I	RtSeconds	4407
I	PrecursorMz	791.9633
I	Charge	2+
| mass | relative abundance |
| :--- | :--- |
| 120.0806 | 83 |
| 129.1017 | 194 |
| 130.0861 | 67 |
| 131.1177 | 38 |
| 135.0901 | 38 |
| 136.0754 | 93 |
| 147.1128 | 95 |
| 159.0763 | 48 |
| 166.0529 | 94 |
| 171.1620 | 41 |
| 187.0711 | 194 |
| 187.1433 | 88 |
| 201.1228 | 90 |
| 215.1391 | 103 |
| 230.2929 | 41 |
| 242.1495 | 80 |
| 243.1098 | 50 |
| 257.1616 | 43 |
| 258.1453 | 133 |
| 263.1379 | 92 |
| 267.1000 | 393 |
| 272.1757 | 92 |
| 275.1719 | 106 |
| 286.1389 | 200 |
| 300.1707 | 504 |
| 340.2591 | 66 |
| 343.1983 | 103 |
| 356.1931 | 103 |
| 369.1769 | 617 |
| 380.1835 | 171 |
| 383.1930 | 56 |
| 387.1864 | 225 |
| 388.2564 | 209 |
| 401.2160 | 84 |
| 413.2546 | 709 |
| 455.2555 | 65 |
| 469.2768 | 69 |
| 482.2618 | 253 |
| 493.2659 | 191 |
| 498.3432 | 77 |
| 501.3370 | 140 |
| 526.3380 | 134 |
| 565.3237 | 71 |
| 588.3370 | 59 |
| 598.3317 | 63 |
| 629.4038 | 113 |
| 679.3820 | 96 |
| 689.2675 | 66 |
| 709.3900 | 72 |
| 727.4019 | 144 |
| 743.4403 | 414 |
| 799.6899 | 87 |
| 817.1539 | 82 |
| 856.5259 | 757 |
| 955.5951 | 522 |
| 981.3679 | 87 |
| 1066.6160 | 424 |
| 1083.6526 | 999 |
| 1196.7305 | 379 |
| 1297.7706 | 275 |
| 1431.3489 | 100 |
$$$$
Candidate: DAVTIQVLNQLIQK 99%
Chemical formula: C70H123N19O22
Error: +1.9 ppm
Source protein: Vacuolar protein sorting-associated protein 35 (VPS35, Q96QK1)
Measured neutral mass: 1581.912 Da
Peak assignments: 129.1017 y1-18, 130.0861 y1-17, 147.1128 y1, 159.0763 a2, 187.0711 b2, 187.1433 internal TI-28, 201.1228 internal VT, 215.1391 internal TI, 242.1495 internal IQ, 243.1098 internal NQ, 257.1616 y2-18, 258.1453 a3, 275.1719 y2, 286.1389 b3, 343.1983 internal TIQ, 356.1931 internal LNQ, 369.1769 b4-18, 387.1864 b4, 388.2564 y3, 469.2768 internal LNQL, 482.2618 b5-18, 501.3370 y4, 629.4038 y5, 709.3900 b7-18, 727.4019 b7, 743.4403 y6, 856.5259 y7, 955.5951 y8, 1066.6160 y9-17, 1083.6526 y9, 1196.7305 y10, 1297.7706 y11

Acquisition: The sample was prepared from Homo sapiens. Recorded for this sample: strain: C1R.B*07:02; material: B-lymphoblastoid cells; genotype: transfected with HLA-B*07:02; treatment: uninfected; extract: HLA class I peptides immunopurified with W6/32 antibody; fraction: pool 6. No protease was added before measurement. Instrument | Q Exactive.